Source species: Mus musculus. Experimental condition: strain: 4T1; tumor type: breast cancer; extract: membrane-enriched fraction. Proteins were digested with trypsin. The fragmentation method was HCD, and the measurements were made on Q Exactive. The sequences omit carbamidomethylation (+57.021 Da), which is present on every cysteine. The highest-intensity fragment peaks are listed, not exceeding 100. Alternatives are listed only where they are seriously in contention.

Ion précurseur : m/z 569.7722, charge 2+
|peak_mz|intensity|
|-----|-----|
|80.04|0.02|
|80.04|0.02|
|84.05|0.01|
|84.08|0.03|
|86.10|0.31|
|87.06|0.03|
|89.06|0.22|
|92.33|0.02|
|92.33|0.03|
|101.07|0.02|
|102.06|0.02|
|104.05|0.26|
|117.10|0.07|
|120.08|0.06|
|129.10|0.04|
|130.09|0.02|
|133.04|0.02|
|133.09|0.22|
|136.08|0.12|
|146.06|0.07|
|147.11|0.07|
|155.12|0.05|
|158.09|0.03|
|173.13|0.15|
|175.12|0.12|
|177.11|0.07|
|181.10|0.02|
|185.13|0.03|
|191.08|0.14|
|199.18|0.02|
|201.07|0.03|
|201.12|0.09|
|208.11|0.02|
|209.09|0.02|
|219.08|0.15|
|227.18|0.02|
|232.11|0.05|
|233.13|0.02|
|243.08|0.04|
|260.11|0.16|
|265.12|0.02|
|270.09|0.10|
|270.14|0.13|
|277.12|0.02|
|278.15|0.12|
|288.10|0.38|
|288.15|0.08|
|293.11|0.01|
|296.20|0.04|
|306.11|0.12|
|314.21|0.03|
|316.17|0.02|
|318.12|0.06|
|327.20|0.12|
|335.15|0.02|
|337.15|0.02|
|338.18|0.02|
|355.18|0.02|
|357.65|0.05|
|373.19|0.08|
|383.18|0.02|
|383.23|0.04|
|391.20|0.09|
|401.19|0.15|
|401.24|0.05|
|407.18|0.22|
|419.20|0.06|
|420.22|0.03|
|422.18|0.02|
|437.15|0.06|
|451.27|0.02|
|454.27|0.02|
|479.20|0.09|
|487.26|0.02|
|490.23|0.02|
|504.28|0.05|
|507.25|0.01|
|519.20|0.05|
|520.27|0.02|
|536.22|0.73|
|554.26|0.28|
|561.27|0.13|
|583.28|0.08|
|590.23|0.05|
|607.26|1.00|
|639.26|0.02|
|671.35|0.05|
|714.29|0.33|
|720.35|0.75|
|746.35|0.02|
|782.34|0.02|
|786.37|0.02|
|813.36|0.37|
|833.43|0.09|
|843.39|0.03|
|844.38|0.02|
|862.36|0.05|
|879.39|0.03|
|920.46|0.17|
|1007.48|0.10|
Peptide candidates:
1. MSSILAGGSCR [99%]
Calculated mass: 1137.5271 Da | Share of listed intensity explained: 57% | Bonds covered: 10 of 10 | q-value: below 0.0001 | Order taken from the database: none
Fragment ions: y1 = 175.12, y2 = 335.15, y3 = 422.18, y4 = 479.20, y5 = 536.22, y6 = 607.26, y7 = 720.35, y8 = 833.43, y9 = 920.46, y10 = 1007.48, b2 = 219.08, b3 = 306.11, b4 = 419.20, y1-NH3 = 158.09, y2-NH3 = 318.12, y5-NH3 = 519.20, y5-NH3^2 = 260.11, y6-NH3 = 590.23, b2-H2O = 201.07, b3-H2O = 288.10, b4-H2O = 401.19, a2 = 191.08, a4 = 391.20, int. SI-CO = 173.13, int. LA = 185.13, int. IL-CO = 199.18, int. SI = 201.12, int. IL = 227.18, int. SIL-H2O = 296.20, int. SIL = 314.21, int. SSIL = 401.24, immonium L/I = 86.10, immonium M = 104.05, immonium C(cam) = 133.04